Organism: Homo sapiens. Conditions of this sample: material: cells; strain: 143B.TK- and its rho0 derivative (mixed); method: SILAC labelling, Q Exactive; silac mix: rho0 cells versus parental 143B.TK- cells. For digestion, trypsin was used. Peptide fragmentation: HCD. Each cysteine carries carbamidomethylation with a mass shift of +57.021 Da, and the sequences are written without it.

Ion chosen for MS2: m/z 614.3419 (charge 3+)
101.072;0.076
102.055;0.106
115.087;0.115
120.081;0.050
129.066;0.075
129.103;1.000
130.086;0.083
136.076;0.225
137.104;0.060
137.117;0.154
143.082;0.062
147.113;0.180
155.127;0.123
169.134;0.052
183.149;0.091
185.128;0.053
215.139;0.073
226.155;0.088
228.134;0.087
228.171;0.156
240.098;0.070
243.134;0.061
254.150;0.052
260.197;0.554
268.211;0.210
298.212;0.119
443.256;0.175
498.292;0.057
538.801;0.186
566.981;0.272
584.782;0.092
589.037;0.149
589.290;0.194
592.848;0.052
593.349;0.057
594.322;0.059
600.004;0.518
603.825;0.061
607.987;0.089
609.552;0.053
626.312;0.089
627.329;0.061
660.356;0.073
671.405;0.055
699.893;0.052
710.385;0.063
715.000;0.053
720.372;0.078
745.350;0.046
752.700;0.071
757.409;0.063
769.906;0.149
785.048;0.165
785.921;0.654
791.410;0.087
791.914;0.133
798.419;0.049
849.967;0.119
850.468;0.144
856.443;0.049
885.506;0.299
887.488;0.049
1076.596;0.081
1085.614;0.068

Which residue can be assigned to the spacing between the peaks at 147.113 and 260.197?
Spacing 113.084 -> leucine or isoleucine (L/I), residue mass 113.084.

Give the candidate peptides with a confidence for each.
(+43.01)-VKGDVDVSLPKVEGDLK - very strong

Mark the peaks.
129.103: y1-H2O, 785.921: y15^2+, 260.197: y2, 885.506: y8, 566.981: y16^3+, 147.113: y1, 443.256: y8^2+, 850.468: y16^2+ 13C, 791.914: b15^2+ 13C, 849.967: y16^2+, 115.087: a1, 102.055: imm E, 626.312: int PKVEGD, 791.410: b15^2+, 130.086: y1-NH3, 660.356: y6, 1085.614: y10, 757.409: y14^2+, 143.082: b1, 593.349: y11^2+ 13C, 254.150: b2-NH3, 592.848: y11^2+, 699.893: y13^2+